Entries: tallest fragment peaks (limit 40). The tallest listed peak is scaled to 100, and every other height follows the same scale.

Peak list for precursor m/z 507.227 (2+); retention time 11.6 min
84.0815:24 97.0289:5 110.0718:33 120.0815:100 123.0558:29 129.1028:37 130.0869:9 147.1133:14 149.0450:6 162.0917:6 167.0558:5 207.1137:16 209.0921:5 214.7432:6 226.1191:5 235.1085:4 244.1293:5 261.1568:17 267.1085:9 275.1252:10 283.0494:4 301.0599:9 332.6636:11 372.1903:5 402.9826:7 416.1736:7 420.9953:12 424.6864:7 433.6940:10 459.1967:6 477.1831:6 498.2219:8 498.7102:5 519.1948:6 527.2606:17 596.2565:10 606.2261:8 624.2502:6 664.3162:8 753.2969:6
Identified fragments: 147.1133 y1, 261.1568 y2, 527.2606 y4, 664.3162 y5, 332.6636 y5^2, 433.6940 y7^2, 235.1085 b2, 624.2502 b5, 753.2969 b6, 129.1028 y1-18, 130.0869 y1-17, 244.1293 y2-17, 372.1903 y3-18, 424.6864 y7-18^2, 207.1137 a2, 596.2565 a5, 498.2219 p-18^2, 498.7102 p-17^2, 267.1085 internal-HE, 275.1252 internal-HH, 477.1831 internal-SDHH, 519.1948 internal-DHHE, 84.0815 imm. K-17, 110.0718 imm. H, 120.0815 imm. F
Top candidate: FSDHHENK (prob. 0.99)
Modifications: none
Molecular formula: C43H60N14O15
Share of listed intensity explained: 76%
Bonds covered: 7 of 7
Species: Homo sapiens
Measured neutral mass: 1012.439 Da

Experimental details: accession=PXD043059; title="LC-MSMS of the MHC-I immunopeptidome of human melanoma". The biological material was derived from Homo sapiens. Recorded for this sample: extract: MHC class I immunoprecipitated peptides. Digestion enzyme: none used. Data were collected on orbitrap.